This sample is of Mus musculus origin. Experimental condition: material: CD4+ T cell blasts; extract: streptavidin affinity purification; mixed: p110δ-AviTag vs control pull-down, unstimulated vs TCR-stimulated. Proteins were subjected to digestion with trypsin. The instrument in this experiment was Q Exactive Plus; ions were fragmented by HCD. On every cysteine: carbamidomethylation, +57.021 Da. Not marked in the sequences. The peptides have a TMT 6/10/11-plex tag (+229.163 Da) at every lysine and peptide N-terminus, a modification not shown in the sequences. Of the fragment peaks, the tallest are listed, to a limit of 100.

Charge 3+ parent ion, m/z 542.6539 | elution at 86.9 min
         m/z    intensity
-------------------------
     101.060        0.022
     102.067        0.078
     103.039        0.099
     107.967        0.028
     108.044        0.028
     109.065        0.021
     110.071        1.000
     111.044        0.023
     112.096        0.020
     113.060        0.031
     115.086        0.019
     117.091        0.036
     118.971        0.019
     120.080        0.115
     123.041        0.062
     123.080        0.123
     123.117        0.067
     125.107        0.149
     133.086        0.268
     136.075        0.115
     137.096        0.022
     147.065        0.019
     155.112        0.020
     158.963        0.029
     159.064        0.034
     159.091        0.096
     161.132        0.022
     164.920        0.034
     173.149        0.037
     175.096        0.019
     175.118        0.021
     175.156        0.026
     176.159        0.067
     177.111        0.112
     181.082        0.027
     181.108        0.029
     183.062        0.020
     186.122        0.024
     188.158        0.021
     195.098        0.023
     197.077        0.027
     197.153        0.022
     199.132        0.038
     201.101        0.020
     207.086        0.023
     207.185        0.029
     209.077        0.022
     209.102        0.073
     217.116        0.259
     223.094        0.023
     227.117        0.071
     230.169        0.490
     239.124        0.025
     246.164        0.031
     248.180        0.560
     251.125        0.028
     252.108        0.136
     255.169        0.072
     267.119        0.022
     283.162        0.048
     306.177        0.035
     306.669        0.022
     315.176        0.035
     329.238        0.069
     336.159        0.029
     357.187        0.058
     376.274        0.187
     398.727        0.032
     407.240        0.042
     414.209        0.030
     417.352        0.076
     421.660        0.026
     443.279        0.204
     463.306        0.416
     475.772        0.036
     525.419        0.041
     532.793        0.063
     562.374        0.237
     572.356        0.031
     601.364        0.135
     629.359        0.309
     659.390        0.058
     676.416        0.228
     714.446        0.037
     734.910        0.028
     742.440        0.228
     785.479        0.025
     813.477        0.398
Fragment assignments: 376.27 is y1; 463.31 is y2; 562.37 is y3; 676.42 is y4; 407.24 is y5^2; 329.24 is b1; 443.28 is b2; 629.36 is b3; 742.44 is b4; 813.48 is b5; 475.77 is b6^2; 532.79 is b7^2; 659.39 is y4-NH3; 398.73 is y5-NH3^2; 601.36 is a3; 714.45 is a4; 785.48 is a5; 181.11 is internal-AH-CO; 209.10 is internal-AH; 252.11 is internal-HN; 414.21 is internal-NWL; 110.07 is immonium H; 159.09 is immonium W; 230.17 is tag ion
Suggested sequence: VNWLAHNVSK (prob. 99%)
Molecular formula: C69[13C]8H122N18[15N]2O18
Calculated mass: 1624.9455 Da
Explained intensity: 56%
Cleavages seen: 9 of 9
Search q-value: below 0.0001
Observed mass: 1624.940 Da